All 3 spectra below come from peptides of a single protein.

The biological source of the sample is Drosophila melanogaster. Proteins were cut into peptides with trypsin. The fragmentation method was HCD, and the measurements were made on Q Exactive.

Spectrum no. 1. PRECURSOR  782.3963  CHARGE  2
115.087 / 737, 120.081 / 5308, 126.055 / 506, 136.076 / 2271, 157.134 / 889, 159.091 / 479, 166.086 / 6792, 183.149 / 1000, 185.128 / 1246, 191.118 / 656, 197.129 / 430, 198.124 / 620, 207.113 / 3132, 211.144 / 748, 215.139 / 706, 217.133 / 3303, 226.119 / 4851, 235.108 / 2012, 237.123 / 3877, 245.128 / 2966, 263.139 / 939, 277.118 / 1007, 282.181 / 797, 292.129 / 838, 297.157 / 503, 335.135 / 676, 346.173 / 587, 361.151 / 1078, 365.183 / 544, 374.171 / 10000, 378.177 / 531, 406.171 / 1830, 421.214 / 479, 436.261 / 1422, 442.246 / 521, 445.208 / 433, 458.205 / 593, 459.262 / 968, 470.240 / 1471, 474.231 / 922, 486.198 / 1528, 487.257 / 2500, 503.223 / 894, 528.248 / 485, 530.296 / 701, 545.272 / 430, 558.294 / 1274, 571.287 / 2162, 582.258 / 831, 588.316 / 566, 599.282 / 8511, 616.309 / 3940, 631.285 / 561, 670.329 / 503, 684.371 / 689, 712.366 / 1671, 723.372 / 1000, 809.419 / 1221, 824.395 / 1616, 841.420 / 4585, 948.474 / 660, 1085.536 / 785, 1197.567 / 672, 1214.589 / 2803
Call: AYGNPLPQPFEIAF
Probability: 99%
What each peak is: immonium F at 120.081, immonium Y at 136.076, int IA-28 at 157.134, y1 at 166.086, int PL-28 at 183.149, int IA at 185.128, int PQ-28 at 198.124, a2 at 207.113, int PL at 211.144, int PF-28 at 217.133, int PQ at 226.119, b2 at 235.108, y2 at 237.123, int PF at 245.128, int FE at 277.118, b3 at 292.129, int YGN at 335.135, int PFE at 374.171, a4 at 378.177, b4 at 406.171, int PQPF at 470.240, b5-17 at 486.198, int PFEI at 487.257, b5 at 503.223, int PFEIA at 558.294, a6 at 588.316, b6-17 at 599.282, b6 at 616.309, int PQPFEI at 712.366, y6 at 723.372, b8-17 at 824.395, b8 at 841.420, y8 at 948.474, b10 at 1085.536, b11-17 at 1197.567, b11 at 1214.589

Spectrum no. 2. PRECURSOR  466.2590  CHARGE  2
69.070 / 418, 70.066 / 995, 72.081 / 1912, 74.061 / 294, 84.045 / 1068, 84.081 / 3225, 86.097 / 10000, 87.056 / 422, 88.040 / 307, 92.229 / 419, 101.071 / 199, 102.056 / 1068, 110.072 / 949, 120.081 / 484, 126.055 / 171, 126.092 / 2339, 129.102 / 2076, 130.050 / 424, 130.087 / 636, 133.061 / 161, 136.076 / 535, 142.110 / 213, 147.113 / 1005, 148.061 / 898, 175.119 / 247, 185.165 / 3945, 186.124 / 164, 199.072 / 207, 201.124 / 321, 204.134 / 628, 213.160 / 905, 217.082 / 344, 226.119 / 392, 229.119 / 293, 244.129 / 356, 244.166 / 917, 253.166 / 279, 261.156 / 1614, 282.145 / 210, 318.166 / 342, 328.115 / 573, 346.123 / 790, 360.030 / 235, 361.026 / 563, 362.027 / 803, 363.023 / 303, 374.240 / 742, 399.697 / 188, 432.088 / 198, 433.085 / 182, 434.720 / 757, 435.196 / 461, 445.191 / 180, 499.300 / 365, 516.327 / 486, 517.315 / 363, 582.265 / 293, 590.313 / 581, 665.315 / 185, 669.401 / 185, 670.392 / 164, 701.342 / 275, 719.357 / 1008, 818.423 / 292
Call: IVESEINK
Probability: 99%
What each peak is: immonium V at 72.081, immonium E-18 at 84.045, immonium K-17 at 84.081, immonium L/I at 86.097, immonium N at 87.056, immonium E at 102.056, y1-18 at 129.102, y1-17 at 130.087, y1 at 147.113, a2 at 185.165, int ES-18 at 199.072, int VE-28 at 201.124, b2 at 213.160, int ES at 217.082, int VE at 229.119, y2-17 at 244.129, y2 at 261.156, int ESE-18 at 328.115, int ESE at 346.123, y3 at 374.240, int VESE at 445.191, y5 at 590.313, y6-18 at 701.342, y6 at 719.357, y7 at 818.423

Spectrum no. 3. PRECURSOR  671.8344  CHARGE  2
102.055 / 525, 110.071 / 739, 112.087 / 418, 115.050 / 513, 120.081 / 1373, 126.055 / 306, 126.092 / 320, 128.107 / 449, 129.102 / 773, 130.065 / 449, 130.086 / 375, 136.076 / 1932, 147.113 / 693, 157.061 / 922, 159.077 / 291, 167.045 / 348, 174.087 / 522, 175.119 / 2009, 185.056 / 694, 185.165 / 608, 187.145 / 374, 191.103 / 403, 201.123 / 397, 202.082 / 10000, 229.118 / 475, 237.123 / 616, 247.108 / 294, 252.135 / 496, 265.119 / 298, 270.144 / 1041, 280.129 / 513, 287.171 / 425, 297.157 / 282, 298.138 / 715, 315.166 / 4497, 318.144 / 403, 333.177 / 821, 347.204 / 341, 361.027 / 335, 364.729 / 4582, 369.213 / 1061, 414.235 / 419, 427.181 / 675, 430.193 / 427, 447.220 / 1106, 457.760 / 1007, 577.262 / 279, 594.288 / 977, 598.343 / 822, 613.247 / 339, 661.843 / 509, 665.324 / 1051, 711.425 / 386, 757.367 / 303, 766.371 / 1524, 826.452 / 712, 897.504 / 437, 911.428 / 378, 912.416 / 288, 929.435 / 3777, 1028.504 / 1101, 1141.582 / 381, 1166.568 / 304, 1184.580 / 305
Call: SNLVYTAFNGEK
Probability: 99%
What each peak is: immonium E at 102.055, immonium F at 120.081, y1-18 at 129.102, y1-17 at 130.086, immonium Y at 136.076, y1 at 147.113, a2 at 174.087, b2-17 at 185.056, b2 at 202.082, int YT-28 at 237.123, int YT-18 at 247.108, int YT at 265.119, a3 at 287.171, b3-18 at 297.157, b3-17 at 298.138, b3 at 315.166, y3 at 333.177, b4 at 414.235, y4-17 at 430.193, y4 at 447.220, y5-17 at 577.262, y5 at 594.288, y6 at 665.324, y7 at 766.371, y8-18 at 911.428, y8-17 at 912.416, y8 at 929.435, y9 at 1028.504, y10 at 1141.582

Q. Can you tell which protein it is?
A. Apolipophorins (apolpp, Q9V496).